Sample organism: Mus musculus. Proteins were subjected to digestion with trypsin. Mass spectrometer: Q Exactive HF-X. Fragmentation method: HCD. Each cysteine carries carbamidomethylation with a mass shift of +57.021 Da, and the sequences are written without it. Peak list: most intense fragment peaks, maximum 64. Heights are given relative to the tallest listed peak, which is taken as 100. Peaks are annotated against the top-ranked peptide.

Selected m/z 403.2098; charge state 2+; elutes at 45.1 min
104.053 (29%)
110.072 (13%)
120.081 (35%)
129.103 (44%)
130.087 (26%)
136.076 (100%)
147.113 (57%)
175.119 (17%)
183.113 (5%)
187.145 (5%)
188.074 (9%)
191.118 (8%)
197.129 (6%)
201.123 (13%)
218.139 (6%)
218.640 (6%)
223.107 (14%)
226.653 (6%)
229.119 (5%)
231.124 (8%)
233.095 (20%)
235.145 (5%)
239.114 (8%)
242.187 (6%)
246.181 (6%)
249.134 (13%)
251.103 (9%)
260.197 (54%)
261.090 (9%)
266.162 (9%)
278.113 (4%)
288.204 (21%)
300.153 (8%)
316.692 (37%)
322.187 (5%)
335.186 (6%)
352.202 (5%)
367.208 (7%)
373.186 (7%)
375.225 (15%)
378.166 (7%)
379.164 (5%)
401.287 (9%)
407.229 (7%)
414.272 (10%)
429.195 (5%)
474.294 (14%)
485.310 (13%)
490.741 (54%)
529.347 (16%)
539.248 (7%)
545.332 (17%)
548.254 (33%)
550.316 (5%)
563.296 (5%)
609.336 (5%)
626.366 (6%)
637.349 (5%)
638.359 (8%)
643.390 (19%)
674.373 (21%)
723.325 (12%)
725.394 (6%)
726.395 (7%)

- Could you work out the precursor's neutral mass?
  By the relation M = (m/z − 1.00728) × 2, M is 804.405 Da.

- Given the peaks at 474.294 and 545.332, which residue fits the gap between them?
  A residue mass of 71.037, that of alanine (A), matches the observed gap of 71.038.

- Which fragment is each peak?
  y1 147.113, y2 246.181, y4 474.294, y5 545.332, y6 674.373, b2 261.090, y1-H2O 129.103, y1-NH3 130.087, a2 233.095, int(ADL) 300.153, immonium M 104.053

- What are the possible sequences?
  MEADLVK [98%]

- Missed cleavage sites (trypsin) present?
  It has none.

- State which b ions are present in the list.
  b2.